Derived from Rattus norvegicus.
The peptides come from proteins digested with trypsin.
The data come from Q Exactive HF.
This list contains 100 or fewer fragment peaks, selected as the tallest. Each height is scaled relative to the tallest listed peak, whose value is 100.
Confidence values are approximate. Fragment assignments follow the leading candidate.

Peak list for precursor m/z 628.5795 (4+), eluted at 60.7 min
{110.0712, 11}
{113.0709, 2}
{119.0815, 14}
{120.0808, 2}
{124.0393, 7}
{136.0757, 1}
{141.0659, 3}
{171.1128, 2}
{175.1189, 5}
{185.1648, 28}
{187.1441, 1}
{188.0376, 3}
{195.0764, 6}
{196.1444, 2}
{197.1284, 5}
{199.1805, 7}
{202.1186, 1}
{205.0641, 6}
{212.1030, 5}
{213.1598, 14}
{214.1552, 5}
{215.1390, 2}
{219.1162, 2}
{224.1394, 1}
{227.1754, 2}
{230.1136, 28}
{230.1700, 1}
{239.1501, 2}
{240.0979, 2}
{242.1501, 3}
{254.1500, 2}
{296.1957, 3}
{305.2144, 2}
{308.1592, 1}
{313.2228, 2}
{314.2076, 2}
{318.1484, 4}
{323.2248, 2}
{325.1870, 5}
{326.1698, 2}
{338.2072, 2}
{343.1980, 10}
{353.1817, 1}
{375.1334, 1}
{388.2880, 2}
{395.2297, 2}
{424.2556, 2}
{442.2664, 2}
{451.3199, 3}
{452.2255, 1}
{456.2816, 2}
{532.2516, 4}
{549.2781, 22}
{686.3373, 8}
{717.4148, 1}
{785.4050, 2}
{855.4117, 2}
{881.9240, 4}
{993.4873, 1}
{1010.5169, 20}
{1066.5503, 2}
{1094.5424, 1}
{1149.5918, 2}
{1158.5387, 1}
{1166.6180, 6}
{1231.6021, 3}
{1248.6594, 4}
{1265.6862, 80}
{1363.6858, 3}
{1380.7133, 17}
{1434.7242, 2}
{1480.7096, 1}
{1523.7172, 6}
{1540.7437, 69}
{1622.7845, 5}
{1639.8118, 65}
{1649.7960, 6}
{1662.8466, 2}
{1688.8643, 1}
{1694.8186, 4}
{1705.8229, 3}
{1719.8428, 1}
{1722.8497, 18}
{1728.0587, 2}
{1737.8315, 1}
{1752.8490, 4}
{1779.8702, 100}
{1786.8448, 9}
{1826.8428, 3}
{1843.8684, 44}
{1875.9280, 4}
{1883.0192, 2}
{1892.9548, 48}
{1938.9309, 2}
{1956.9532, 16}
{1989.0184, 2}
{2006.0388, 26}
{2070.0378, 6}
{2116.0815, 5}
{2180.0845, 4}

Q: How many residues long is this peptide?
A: Number of residues: 21.

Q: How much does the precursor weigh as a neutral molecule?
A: The neutral mass is 2510.289 Da, from (m/z − 1.00728) × 4.

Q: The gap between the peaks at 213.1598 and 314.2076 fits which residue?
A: The spacing comes out at 101.0478. That corresponds to threonine (T), residue mass 101.0477.

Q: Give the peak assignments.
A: 110.0712 imm H | 136.0757 imm Y | 171.1128 int(LG) | 175.1189 y1 | 185.1648 a2 | 187.1441 int(LT-CO) | 197.1284 int(LT-H2O) | 199.1805 int(LL-CO) | 202.1186 int(TQ-CO) | 205.0641 int(GM[Oxidation]) | 212.1030 int(PN) | 213.1598 b2 | 214.1552 int(QL-CO) | 215.1390 int(LT) | 227.1754 int(LL) | 230.1136 int(TQ) | 242.1501 int(QL) | 296.1957 b3-H2O | 314.2076 b3 | 318.1484 int(LGM[Oxidation]) | 325.1870 int(PQV) | 343.1980 int(LTQ) | 375.1334 int(VC[Carbamidomethyl]D) | 424.2556 b4-H2O | 442.2664 b4 | 452.2255 y3 | 456.2816 int(LTQL) | 532.2516 y4-NH3 | 549.2781 y4 | 686.3373 y5 | 785.4050 y6 | 993.4873 y8-NH3 | 1010.5169 y8 | 1149.5918 y9-NH3 | 1166.6180 y9 | 1248.6594 y10-NH3 | 1265.6862 y10 | 1363.6858 y11-NH3 | 1380.7133 y11 | 1523.7172 y12-NH3 | 1540.7437 y12 | 1622.7845 y13-NH3 | 1639.8118 y13 | 1722.8497 y14-CH4SO | 1779.8702 y15-CH4SO | 1786.8448 y14 | 1826.8428 y15-NH3 | 1843.8684 y15 | 1892.9548 y16-CH4SO | 1938.9309 y16-H2O | 1956.9532 y16 | 2006.0388 y17-CH4SO | 2070.0378 y17 | 2180.0845 y18-H2O

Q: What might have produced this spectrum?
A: VLTQLLGM[Oxidation]VC[Carbamidomethyl]DVRPQVHPNYR
Estimated confidence: confident, 99%

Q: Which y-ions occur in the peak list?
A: y1, y3, y4, y5, y6, y8, y9, y10, y11, y12, y13, y14, y15, y16 and y17.